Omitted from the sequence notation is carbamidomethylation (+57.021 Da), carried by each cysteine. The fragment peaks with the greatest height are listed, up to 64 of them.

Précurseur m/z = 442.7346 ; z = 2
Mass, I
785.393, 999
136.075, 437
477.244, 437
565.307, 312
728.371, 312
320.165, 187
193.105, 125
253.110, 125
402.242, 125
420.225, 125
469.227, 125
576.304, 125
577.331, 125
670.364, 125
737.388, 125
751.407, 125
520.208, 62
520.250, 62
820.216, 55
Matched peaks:
y3: 402.242
y4: 565.307
y5: 728.371
y6: 785.393
immonium Y: 136.075
Assignment: VGYYINR (50%); or VGYYLNR (50%)
Leucine and isoleucine cannot be told apart here.
Neutral mass: 883.455 Da

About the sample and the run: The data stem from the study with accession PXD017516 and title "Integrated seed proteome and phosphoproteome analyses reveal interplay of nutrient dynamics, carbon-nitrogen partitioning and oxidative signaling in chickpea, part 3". Origin (species): Cicer arietinum. Peptides were produced with trypsin as the protease. MS/MS acquired on TripleTOF 6600.